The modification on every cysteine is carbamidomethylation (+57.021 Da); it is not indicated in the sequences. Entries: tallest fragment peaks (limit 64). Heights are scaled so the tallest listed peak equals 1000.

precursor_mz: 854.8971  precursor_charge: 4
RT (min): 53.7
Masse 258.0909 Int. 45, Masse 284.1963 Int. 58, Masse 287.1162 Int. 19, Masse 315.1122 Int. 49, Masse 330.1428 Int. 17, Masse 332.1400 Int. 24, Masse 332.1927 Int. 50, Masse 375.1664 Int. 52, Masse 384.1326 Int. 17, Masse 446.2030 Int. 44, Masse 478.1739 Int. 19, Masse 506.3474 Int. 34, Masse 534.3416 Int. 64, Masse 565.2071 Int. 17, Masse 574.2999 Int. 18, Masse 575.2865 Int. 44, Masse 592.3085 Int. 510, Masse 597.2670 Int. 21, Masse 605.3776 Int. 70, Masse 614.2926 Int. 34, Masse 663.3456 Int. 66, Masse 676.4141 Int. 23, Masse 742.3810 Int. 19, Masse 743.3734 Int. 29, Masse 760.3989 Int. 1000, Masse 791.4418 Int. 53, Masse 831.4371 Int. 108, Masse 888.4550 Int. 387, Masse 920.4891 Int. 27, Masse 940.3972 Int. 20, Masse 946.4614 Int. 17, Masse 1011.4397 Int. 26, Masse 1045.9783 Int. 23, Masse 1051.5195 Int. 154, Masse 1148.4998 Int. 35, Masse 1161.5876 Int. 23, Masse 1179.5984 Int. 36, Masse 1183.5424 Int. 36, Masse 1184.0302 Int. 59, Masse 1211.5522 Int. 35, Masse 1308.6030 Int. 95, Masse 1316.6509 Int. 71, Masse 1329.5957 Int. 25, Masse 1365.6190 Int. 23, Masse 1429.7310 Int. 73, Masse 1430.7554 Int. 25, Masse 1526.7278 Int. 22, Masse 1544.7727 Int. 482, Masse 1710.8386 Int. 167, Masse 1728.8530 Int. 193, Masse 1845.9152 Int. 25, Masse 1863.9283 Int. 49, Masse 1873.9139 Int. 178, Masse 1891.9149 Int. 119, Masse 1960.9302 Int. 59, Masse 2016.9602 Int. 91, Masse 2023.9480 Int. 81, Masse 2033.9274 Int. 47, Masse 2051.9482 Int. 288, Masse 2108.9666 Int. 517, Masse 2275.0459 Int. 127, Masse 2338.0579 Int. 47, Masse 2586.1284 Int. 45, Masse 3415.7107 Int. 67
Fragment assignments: 332.1927 = y3, 592.3085 = y5, 663.3456 = y6, 760.3989 = y7, 831.4371 = y8, 888.4550 = y9, 1051.5195 = y10, 1211.5522 = y11, 1308.6030 = y12, 1365.6190 = y13, 284.1963 = b3, 534.3416 = b5, 605.3776 = b6, 676.4141 = b7, 791.4418 = b8, 920.4891 = b9, 1179.5984 = b12, 1316.6509 = b13, 1429.7310 = b14, 1544.7727 = b15, 1728.8530 = b17, 1891.9149 = b18, 946.4614 = b18^2+, 2051.9482 = b19, 2108.9666 = b20, 2586.1284 = b24, 575.2865 = y5-NH3, 743.3734 = y7-NH3, 1161.5876 = b12-H2O, 1710.8386 = b17-H2O, 1873.9139 = b18-H2O, 2033.9274 = b19-H2O, 1045.9783 = b20-H2O^2+, 506.3474 = a5, 1863.9283 = a18, 2023.9480 = a19, 258.0909 = internal PC, 315.1122 = internal CGP, 375.1664 = internal PYN, 446.2030 = internal APYN, 478.1739 = internal YCGP, 565.2071 = internal PSYCG, 614.2926 = internal PAPYNA
Likeliest peptide: VLALHAADESATHLDPSYCGPCYGAPAPYNAK 99%
PTMs: only the fixed ones | Calculated mass: 3415.5602 Da | Error: -0.3 ppm | Intensity explained: 87% | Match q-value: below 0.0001 | Source protein: Endoplasmic reticulum-Golgi intermediate compartment protein (SMACR_04901, A0A8S8ZLH8) | Species: Sordaria macrospora | Neutral mass: 3415.559 Da

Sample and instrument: Material from Sordaria macrospora was analysed. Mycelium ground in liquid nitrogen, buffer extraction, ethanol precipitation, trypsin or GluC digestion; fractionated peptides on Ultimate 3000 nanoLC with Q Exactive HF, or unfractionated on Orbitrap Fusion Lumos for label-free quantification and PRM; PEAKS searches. The sample: strain: R19027 (wild type); genotype: wild type; genome: PRJNA391581; material: mycelium; time: 7 days; medium: BMM liquid medium; method: trypsin digestion, pH 8. Proteins were proteolysed with trypsin.